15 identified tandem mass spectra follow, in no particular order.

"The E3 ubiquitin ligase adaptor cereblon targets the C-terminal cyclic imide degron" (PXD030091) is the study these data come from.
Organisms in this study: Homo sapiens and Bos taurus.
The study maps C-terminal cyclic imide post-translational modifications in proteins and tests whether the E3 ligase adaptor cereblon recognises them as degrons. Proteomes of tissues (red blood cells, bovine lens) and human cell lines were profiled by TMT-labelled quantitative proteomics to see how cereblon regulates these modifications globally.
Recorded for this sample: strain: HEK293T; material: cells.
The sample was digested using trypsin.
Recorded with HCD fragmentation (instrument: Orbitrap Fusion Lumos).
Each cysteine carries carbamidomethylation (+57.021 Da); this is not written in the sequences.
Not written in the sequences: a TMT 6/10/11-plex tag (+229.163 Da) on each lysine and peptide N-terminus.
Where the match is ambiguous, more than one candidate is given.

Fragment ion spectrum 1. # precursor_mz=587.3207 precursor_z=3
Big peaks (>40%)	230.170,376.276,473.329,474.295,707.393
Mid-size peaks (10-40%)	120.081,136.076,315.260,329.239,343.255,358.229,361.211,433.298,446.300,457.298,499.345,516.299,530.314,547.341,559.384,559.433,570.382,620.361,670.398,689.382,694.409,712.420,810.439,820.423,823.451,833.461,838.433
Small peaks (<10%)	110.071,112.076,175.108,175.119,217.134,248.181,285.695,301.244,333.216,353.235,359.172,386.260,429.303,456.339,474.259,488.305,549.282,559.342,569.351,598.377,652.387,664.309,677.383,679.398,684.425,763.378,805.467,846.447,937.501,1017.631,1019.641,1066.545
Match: GAVYSMVEFNGK (secure)
Chemical formula: C74[13C]8H128N16[15N]2O22S
Matched intensity: 53%
Bond coverage: 10 of 11
Annotated peaks: 376.276 [y1], 433.298 [y2], 547.341 [y3], 694.409 [y4], 823.451 [y5], 358.229 [b2], 457.298 [b3], 620.361 [b4], 707.393 [b5], 838.433 [b6], 937.501 [b7], 1066.545 [b8], 530.314 [y3-17], 677.383 [y4-17], 689.382 [b5-18], 820.423 [b6-18], 429.303 [a3], 679.398 [a5], 810.439 [a6], 120.081 [imm F], 136.076 [imm Y], 230.170 [cleaved tag]

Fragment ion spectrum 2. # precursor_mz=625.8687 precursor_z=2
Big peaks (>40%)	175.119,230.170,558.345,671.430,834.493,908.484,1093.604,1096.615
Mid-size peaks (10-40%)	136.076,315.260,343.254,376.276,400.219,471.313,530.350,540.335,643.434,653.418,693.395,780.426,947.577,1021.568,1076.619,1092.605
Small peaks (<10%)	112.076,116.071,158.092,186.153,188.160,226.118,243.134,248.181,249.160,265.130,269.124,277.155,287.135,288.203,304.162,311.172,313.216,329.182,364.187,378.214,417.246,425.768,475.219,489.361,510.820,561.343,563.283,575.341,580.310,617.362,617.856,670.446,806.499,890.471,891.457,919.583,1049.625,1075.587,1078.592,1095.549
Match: IQSIYLER (secure)
Chemical formula: C54[13C]4H96N13[15N]O16
Matched intensity: 69%
Bond coverage: 7 of 7
Annotated peaks: 175.119 [y1], 304.162 [y2], 417.246 [y3], 580.310 [y4], 693.395 [y5], 780.426 [y6], 908.484 [y7], 343.254 [b1], 471.313 [b2], 558.345 [b3], 671.430 [b4], 834.493 [b5], 947.577 [b6], 1076.619 [b7], 158.092 [y1-17], 287.135 [y2-17], 400.219 [y3-17], 563.283 [y4-17], 890.471 [y7-18], 891.457 [y7-17], 540.335 [b3-18], 653.418 [b4-18], 315.260 [a1], 530.350 [a3], 643.434 [a4], 806.499 [a5], 919.583 [a6], 617.362 [prec-17^2], 243.134 [internal LE], 249.160 [internal IY-28], 277.155 [internal IY], 311.172 [internal QSI-18], 329.182 [internal QSI], 364.187 [internal SIY], 136.076 [imm Y], 230.170 [cleaved tag], 617.856 [prec-17^2 iso1]

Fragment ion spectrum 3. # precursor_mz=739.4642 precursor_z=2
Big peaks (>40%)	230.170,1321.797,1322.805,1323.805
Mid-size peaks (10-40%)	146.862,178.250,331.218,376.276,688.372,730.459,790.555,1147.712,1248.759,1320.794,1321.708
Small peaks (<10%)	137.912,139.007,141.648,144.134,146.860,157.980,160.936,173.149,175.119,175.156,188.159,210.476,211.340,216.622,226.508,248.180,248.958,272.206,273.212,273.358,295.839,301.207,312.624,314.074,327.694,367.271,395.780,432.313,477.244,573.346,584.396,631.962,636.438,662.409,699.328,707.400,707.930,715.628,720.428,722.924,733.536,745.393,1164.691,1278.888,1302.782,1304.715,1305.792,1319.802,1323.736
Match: TLEDGKK (secure)
Chemical formula: C57[13C]12H119N12[15N]3O19
Matched intensity: 32%
Bond coverage: 5 of 6
Annotated peaks: 376.276 [y1], 733.536 [y2], 790.555 [y3], 1147.712 [y6], 331.218 [b1], 573.346 [b3], 688.372 [b4], 745.393 [b5], 730.459 [prec-18^2], 230.170 [cleaved tag]

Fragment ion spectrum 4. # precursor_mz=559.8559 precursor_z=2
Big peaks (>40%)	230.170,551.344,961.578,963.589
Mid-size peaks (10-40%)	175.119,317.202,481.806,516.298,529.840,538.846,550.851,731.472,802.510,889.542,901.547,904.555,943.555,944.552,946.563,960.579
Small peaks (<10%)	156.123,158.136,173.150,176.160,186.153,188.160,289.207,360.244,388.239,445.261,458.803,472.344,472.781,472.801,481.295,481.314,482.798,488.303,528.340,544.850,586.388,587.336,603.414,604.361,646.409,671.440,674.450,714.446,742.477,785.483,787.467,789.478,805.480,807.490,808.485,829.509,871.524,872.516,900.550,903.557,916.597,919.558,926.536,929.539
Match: SAGAAKR (secure)
Chemical formula: C42[13C]8H89N13[15N]2O13
Matched intensity: 35%
Bond coverage: 6 of 6
Annotated peaks: 175.119 [y1], 603.414 [y3], 674.450 [y4], 731.472 [y5], 802.510 [y6], 317.202 [b1], 388.239 [b2], 445.261 [b3], 516.298 [b4], 587.336 [b5], 472.801 [b6^2], 586.388 [y3-17], 714.446 [y5-17], 785.483 [y6-17], 289.207 [a1], 360.244 [a2], 488.303 [a4], 550.851 [prec-18^2], 551.344 [prec-17^2], 230.170 [cleaved tag]

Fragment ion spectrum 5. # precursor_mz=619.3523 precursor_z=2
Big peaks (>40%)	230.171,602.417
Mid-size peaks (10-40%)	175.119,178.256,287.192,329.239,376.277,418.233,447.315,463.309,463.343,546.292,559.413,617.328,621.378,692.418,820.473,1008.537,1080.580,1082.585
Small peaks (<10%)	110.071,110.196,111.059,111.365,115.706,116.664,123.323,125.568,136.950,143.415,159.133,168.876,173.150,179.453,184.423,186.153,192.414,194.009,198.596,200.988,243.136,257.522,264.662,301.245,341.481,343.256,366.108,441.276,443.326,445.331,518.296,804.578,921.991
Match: GMQAASSK (secure)
Chemical formula: C46[13C]8H94N12[15N]2O16S
Matched intensity: 38%
Bond coverage: 6 of 7
Annotated peaks: 376.277 [y1], 463.309 [y2], 621.378 [y4], 692.418 [y5], 820.473 [y6], 287.192 [b1], 418.233 [b2], 546.292 [b3], 617.328 [b4], 518.296 [a3], 230.171 [cleaved tag]

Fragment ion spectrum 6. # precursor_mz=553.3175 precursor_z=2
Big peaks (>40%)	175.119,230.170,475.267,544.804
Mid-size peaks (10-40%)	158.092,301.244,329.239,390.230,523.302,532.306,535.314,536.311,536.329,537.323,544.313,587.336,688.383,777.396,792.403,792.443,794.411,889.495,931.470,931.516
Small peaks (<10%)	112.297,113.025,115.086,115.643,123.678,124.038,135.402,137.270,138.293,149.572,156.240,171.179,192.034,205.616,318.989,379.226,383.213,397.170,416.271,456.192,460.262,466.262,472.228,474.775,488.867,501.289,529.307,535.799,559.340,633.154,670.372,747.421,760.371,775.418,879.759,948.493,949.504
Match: VSGNTSRR (secure)
Chemical formula: C41[13C]4H81N16[15N]O15
Matched intensity: 47%
Bond coverage: 6 of 7
Annotated peaks: 175.119 [y1], 777.396 [y7], 329.239 [b1], 416.271 [b2], 587.336 [b4], 688.383 [b5], 775.418 [b6], 931.516 [b7], 466.262 [b7^2], 158.092 [y1-17], 501.289 [y4-18], 760.371 [y7-17], 670.372 [b5-18], 301.244 [a1], 559.340 [a4], 747.421 [a6], 544.313 [prec-18^2], 544.804 [prec-17^2], 230.170 [cleaved tag]

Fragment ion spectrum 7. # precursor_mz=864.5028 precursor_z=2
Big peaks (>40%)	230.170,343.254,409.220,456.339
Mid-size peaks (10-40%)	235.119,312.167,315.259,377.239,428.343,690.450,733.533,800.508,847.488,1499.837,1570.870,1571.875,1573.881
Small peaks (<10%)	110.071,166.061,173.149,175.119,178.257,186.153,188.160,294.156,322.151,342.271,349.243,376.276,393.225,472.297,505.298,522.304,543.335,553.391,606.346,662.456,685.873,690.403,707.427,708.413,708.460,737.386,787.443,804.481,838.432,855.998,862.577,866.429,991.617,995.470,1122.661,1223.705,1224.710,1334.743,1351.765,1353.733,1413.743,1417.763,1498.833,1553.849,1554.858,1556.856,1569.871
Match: FQTMEEKK (probable)
Chemical formula: C69[13C]12H133N14[15N]3O21S
Matched intensity: 22%
Bond coverage: 7 of 7
Annotated peaks: 376.276 [y1], 733.533 [y2], 862.577 [y3], 991.617 [y4], 1122.661 [y5], 1223.705 [y6], 1351.765 [y7], 377.239 [b1], 505.298 [b2], 606.346 [b3], 737.386 [b4], 866.429 [b5], 995.470 [b6], 349.243 [a1], 838.432 [a5], 230.170 [cleaved tag], 1224.710 [y6 iso1]

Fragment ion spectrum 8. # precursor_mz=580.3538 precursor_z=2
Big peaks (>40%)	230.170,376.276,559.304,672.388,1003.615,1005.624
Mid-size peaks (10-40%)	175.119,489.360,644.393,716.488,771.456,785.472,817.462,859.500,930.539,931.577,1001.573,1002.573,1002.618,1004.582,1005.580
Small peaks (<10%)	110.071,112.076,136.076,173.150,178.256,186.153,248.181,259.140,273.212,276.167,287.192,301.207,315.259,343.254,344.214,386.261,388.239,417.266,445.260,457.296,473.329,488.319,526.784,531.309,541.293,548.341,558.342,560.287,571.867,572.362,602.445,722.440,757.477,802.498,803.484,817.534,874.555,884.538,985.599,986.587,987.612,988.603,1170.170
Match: ASGNLVITR (secure)
Chemical formula: C47[13C]4H91N14[15N]O15
Matched intensity: 43%
Bond coverage: 8 of 8
Annotated peaks: 175.119 [y1], 276.167 [y2], 488.319 [y4], 859.500 [y8], 301.207 [b1], 388.239 [b2], 445.260 [b3], 559.304 [b4], 672.388 [b5], 771.456 [b6], 884.538 [b7], 259.140 [y2-17], 541.293 [b4-18], 273.212 [a1], 417.266 [a3], 531.309 [a4], 644.393 [a5], 230.170 [cleaved tag]

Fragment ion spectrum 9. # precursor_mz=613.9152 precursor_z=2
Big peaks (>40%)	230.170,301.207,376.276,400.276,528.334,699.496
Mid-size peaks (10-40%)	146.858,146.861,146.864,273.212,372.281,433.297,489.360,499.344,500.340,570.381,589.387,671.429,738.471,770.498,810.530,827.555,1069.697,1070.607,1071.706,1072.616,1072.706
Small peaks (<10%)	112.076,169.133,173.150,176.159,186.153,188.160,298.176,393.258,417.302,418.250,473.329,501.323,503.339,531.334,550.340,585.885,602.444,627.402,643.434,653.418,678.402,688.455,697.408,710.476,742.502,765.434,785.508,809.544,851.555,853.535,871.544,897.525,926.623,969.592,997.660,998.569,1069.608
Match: AVQPLLK (secure)
Chemical formula: C52[13C]8H105N11[15N]2O13
Matched intensity: 57%
Bond coverage: 6 of 6
Annotated peaks: 376.276 [y1], 489.360 [y2], 602.444 [y3], 699.496 [y4], 827.555 [y5], 926.623 [y6], 301.207 [b1], 400.276 [b2], 528.334 [b3], 738.471 [b5], 851.555 [b6], 810.530 [y5-17], 273.212 [a1], 372.281 [a2], 500.340 [a3], 710.476 [a5], 230.170 [cleaved tag]

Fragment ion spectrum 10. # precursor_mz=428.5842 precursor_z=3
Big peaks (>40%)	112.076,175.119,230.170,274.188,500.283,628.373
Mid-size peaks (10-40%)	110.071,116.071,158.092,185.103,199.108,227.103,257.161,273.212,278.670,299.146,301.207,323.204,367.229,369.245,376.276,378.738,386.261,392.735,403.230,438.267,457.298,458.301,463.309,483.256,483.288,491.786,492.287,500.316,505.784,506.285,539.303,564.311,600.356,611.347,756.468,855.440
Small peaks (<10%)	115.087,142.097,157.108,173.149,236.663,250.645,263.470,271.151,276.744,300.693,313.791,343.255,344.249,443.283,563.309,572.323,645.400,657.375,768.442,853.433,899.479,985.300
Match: RNQVGPEVR (secure)
Chemical formula: C51[13C]4H95N18[15N]O16
Matched intensity: 44%
Bond coverage: 6 of 8
Annotated peaks: 175.119 [y1], 274.188 [y2], 403.230 [y3], 500.283 [y4], 250.645 [y4^2], 500.316 [b2], 628.373 [b3], 392.735 [b5^2], 505.784 [b7^2], 157.108 [y1-18], 158.092 [y1-17], 257.161 [y2-17], 483.256 [y4-17], 483.288 [b2-17], 611.347 [b3-17], 230.170 [cleaved tag]

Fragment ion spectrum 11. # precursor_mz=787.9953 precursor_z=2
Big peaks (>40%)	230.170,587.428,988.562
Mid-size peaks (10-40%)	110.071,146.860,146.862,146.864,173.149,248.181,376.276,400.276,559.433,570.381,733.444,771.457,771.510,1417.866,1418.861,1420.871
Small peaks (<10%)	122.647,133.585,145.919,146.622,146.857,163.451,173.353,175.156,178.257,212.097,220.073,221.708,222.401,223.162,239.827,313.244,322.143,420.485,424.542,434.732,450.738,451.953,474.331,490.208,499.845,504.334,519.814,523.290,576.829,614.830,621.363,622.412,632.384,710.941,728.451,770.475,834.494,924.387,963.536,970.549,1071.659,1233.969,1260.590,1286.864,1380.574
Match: KPSATQQK (secure)
Chemical formula: C61[13C]12H126N15[15N]3O19
Matched intensity: 39%
Bond coverage: 5 of 7
Annotated peaks: 376.276 [y1], 504.334 [y2], 733.444 [y4], 988.562 [y7], 587.428 [b1], 771.510 [b3], 1071.659 [b6], 970.549 [y7-18], 559.433 [a1], 230.170 [cleaved tag]

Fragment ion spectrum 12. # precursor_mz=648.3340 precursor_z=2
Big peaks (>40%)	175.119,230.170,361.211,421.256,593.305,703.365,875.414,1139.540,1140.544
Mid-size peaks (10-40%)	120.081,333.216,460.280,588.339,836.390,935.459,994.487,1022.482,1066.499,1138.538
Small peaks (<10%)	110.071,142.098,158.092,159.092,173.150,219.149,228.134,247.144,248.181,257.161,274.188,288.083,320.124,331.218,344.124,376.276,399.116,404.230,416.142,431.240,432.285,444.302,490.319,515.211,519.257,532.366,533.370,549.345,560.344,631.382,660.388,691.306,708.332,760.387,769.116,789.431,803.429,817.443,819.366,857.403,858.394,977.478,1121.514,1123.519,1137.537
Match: MVQDGDFVR (secure)
Chemical formula: C53[13C]4H91N14[15N]O17S
Matched intensity: 73%
Bond coverage: 8 of 8
Annotated peaks: 175.119 [y1], 274.188 [y2], 421.256 [y3], 593.305 [y5], 708.332 [y6], 836.390 [y7], 935.459 [y8], 361.211 [b1], 460.280 [b2], 588.339 [b3], 703.365 [b4], 760.387 [b5], 875.414 [b6], 1022.482 [b7], 158.092 [y1-17], 257.161 [y2-17], 404.230 [y3-17], 519.257 [y4-17], 691.306 [y6-17], 819.366 [y7-17], 857.403 [b6-18], 858.394 [b6-17], 333.216 [a1], 432.285 [a2], 560.344 [a3], 994.487 [a7], 219.149 [internal FV-28], 228.134 [internal VQ], 247.144 [internal FV], 288.083 [internal DGD], 320.124 [internal GDF], 416.142 [internal QDGD], 120.081 [imm F], 230.170 [cleaved tag]

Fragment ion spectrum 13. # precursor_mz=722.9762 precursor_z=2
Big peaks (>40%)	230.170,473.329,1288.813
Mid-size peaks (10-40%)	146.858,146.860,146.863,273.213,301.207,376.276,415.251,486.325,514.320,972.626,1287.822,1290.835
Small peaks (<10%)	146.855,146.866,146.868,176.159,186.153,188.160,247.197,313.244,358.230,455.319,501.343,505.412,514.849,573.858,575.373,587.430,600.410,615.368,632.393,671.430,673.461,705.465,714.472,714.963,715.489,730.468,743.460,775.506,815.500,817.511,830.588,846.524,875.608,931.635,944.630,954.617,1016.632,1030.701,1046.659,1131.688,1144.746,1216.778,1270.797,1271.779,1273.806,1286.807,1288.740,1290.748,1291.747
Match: ANVTKPK (secure)
Chemical formula: C57[13C]12H120N13[15N]3O16
Matched intensity: 43%
Bond coverage: 6 of 6
Annotated peaks: 376.276 [y1], 473.329 [y2], 830.588 [y3], 931.635 [y4], 1030.701 [y5], 1144.746 [y6], 301.207 [b1], 415.251 [b2], 514.320 [b3], 615.368 [b4], 972.626 [b5], 455.319 [y2-18], 954.617 [b5-18], 273.213 [a1], 486.325 [a3], 944.630 [a5], 230.170 [cleaved tag]

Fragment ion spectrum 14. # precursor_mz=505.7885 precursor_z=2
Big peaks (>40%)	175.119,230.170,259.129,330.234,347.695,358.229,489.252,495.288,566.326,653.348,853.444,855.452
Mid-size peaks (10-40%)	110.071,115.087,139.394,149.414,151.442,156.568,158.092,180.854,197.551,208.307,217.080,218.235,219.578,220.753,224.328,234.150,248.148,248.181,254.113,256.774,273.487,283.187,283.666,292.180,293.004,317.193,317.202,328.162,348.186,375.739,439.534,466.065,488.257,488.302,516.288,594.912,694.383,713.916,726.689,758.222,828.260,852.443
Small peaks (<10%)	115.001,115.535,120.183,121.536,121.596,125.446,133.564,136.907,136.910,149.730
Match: QHAQAAR (secure)
Chemical formula: C39[13C]4H72N15[15N]O12
Matched intensity: 39%
Bond coverage: 5 of 6
Annotated peaks: 175.119 [y1], 317.193 [y3], 516.288 [y5], 653.348 [y6], 358.229 [b1], 495.288 [b2], 566.326 [b3], 694.383 [b4], 347.695 [b4^2], 158.092 [y1-17], 330.234 [a1], 110.071 [imm H], 230.170 [cleaved tag]

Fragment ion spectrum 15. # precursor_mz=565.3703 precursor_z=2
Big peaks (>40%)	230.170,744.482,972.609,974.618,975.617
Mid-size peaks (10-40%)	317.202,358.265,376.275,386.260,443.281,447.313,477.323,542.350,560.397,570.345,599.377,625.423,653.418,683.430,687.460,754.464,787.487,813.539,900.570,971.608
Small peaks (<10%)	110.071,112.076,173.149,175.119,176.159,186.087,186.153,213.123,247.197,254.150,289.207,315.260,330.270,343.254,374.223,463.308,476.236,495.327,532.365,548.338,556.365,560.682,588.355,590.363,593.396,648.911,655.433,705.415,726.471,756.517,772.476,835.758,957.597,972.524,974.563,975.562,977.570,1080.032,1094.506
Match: SGPVIAK (secure)
Chemical formula: C46[13C]8H94N10[15N]2O13
Matched intensity: 35%
Bond coverage: 5 of 6
Annotated peaks: 376.275 [y1], 447.313 [y2], 560.397 [y3], 756.517 [y5], 813.539 [y6], 317.202 [b1], 374.223 [b2], 570.345 [b4], 683.430 [b5], 754.464 [b6], 358.265 [y1-18], 289.207 [a1], 443.281 [a3], 542.350 [a4], 655.433 [a5], 726.471 [a6], 556.365 [prec-18^2], 230.170 [cleaved tag]